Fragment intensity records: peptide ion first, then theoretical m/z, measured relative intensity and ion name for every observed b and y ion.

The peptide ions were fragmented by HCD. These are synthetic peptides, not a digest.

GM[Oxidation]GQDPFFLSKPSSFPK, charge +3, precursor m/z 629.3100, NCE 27
147.113|2 <y1+>;
205.064|20 <b2+>;
244.166|10 <y2+>;
262.086|4 <b3+>;
331.679|1 <y6++>;
390.144|3 <b4+>;
391.234|1 <y3+>;
395.727|1 <y7++>;
439.243|3 <y8++>;
478.266|1 <y4+>;
495.785|4 <y9++>;
505.171|3 <b5+>;
565.298|1 <y5+>;
569.319|5 <y10++>;
642.853|5 <y11++>;
662.351|16 <y6+>;
691.379|78 <y12++>;
748.893|35 <y13++>;
790.446|3 <y7+>;
812.922|8 <y14++>;
841.433|100 <y15++>;
877.478|10 <y8+>;
896.361|1 <b8+>;
990.562|6 <y9+>;
1009.445|1 <b9+>;
1096.477|1 <b10+>;
1137.630|3 <y10+>;
1284.699|1 <y11+>;
1381.751|2 <y12+>;
1496.778|1 <y13+>

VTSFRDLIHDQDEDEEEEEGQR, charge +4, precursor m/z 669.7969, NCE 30
175.119|78 <y1+>;
201.123|27 <b2+>;
245.124|4 <y4++>;
303.178|6 <y2+>;
360.199|100 <y3+>;
489.242|88 <y4+>;
592.807|16 <b10++>;
618.284|81 <y5+>;
656.836|35 <b11++>;
706.352|13 <b6+>;
714.349|31 <b12++>;
747.327|52 <y6+>;
778.871|30 <b13++>;
836.384|90 <b14++>;
876.369|15 <y7+>;
900.905|53 <b15++>;
932.520|31 <b8+>;
965.427|37 <b16++>;
1029.948|14 <b17++>;
1069.579|19 <b9+>;
1312.664|12 <b11+>

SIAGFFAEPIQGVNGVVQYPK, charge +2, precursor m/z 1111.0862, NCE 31
147.113|6 <y1+>;
201.123|13 <b2+>;
244.166|45 <y2+>;
272.160|6 <b3+>;
329.182|14 <b4+>;
407.229|24 <y3+>;
476.250|9 <b5+>;
535.287|19 <y4+>;
594.822|1 <y11++>;
634.356|31 <y5+>;
651.364|1 <y12++>;
694.356|4 <b7+>;
699.891|11 <y13++>;
733.424|4 <y6+>;
764.412|2 <y14++>;
790.446|19 <y7+>;
823.398|4 <b8+>;
904.489|25 <y8+>;
975.510|4 <y18++>;
1003.557|6 <y9+>;
1060.579|32 <y10+>;
1188.637|17 <y11+>;
1301.721|5 <y12+>;
1398.774|100 <y13+>;
1527.817|16 <y14+>;
1598.854|15 <y15+>;
1745.922|8 <y16+>

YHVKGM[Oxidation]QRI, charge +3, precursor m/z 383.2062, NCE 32
288.203|12 <y2+>;
301.130|100 <b2+>;
374.710|60 <y6++>;
400.198|16 <b3+>;
416.262|50 <y3+>;
424.245|45 <y7++>;
492.774|34 <y8++>;
563.297|7 <y4+>;
620.318|98 <y5+>;
748.413|55 <y6+>;
847.482|19 <y7+>

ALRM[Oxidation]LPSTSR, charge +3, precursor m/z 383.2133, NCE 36
171.118|15 <b3++>;
175.119|37 <y1+>;
185.128|4 <b2+>;
244.636|10 <b4++>;
262.151|17 <y2+>;
274.145|9 <y5++>;
341.230|71 <b3+>;
363.199|30 <y3+>;
450.231|97 <y4+>;
482.256|1 <y8++>;
487.260|1 <b9++>;
488.265|44 <b4+>;
547.283|100 <y5+>;
601.349|15 <b5+>

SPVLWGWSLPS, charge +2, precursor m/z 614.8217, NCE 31
106.050|1 <y1+>;
185.092|4 <b2+>;
203.103|100 <y2+>;
284.160|7 <b3+>;
316.187|2 <y3+>;
397.245|9 <b4+>;
583.324|6 <b5+>;
640.345|5 <b6+>;
826.425|4 <b7+>;
913.457|3 <b8+>;
1026.541|1 <b9+>

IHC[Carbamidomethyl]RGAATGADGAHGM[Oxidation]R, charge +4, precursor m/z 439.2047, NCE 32
175.119|18 <y1+>;
251.150|59 <b2+>;
258.621|55 <y4++>;
284.145|6 <b4++>;
294.140|11 <y5++>;
322.650|75 <y6++>;
379.176|74 <y3+>;
380.164|25 <y7++>;
383.693|20 <b7++>;
411.181|100 <b3+>;
415.682|10 <y8++>;
434.216|12 <b8++>;
444.193|16 <y9++>;
462.727|31 <b9++>;
494.717|17 <y10++>;
498.246|23 <b10++>;
501.889|63 <y15+++>;
516.235|56 <y4+>;
547.576|62 <y16+++>;
555.759|15 <b11++>;
584.270|30 <b12++>;
644.293|14 <y6+>;
759.320|24 <y7+>;
766.378|15 <b7+>;
867.425|9 <b8+>;
887.379|7 <y9+>;
988.427|11 <y10+>

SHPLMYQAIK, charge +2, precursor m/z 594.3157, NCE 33
147.113|6 <y1+>;
225.098|100 <b2+>;
260.197|3 <y2+>;
322.151|1 <b3+>;
331.234|3 <y3+>;
365.173|1 <b6++>;
429.202|1 <b7++>;
435.235|2 <b4+>;
459.293|5 <y4+>;
482.270|4 <y8++>;
550.800|3 <y9++>;
566.276|2 <b5+>;
622.356|7 <y5+>;
729.339|2 <b6+>;
753.396|11 <y6+>;
857.397|2 <b7+>;
866.480|6 <y7+>;
928.435|5 <b8+>;
963.533|76 <y8+>